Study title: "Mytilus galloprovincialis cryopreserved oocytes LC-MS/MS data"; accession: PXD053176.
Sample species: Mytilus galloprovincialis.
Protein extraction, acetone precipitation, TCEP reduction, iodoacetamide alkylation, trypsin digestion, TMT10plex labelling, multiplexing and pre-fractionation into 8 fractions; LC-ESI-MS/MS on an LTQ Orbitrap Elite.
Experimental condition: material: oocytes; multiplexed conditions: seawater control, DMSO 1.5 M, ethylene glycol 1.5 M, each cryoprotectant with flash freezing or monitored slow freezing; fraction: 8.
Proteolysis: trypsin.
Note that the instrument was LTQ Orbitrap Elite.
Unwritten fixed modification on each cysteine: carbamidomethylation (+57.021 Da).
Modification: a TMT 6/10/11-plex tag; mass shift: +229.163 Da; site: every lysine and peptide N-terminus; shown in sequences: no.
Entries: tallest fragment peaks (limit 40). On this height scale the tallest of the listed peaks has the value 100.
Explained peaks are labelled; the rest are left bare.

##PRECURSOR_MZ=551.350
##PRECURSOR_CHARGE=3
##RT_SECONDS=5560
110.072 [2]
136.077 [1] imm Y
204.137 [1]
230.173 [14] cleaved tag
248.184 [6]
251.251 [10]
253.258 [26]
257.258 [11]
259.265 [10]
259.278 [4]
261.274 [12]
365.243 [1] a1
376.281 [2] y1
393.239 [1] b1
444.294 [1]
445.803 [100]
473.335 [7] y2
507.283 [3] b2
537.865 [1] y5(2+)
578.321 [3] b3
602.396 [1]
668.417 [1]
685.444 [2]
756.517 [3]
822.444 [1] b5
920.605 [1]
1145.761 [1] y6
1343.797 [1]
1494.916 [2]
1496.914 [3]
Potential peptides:
#1 YNAPFKPK - 90%
PTMs: only the fixed ones
Molecular formula: C71[13C]12H129N14[15N]3O17
Calculated mass: 1651.0066 Da
Intensity explained: 16%
Bonds covered: 6 of 7
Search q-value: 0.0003
Protein: Dynein heavy chain, axonemal (MGAL_10B085544, A0A8B6FT09)
Protein positions: 1613-1620
Neutral mass: 1651.028 Da
Residues whose order the peaks leave open: P4-F5